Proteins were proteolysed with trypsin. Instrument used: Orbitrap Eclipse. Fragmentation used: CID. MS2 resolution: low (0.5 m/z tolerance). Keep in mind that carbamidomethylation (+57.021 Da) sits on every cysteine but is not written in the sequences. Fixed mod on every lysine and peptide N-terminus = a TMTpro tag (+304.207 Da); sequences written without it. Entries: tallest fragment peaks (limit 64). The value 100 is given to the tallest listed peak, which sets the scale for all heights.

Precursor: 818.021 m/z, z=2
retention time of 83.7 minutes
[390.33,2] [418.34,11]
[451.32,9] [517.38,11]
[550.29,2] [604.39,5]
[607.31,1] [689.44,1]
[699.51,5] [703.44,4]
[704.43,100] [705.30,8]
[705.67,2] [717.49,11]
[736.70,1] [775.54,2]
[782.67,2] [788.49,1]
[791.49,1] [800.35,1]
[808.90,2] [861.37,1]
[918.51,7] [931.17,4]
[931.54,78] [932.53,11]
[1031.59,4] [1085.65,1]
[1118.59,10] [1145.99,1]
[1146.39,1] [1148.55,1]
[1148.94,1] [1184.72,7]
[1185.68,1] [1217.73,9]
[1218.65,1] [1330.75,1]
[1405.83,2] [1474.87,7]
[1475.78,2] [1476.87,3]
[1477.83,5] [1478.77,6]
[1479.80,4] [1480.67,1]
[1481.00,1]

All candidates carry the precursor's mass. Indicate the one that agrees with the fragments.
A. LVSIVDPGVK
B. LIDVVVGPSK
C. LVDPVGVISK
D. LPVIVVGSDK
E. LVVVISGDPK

Candidate A: LVSIVDPGVK.

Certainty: 0.99
Identified fragments: 390.33: a1, 418.34: b1, 451.32: y1, 517.38: b2, 604.39: b3, 699.51: b4-H2O, 704.43: y4, 705.30: y4 isotope, 717.49: b4, 808.90: precursor-H2O++, 918.51: y6, 931.54: b6, 932.53: b6 isotope, 1031.59: y7, 1085.65: b8, 1118.59: y8, 1184.72: b9, 1185.68: b9 isotope, 1217.73: y9, 1218.65: y9 isotope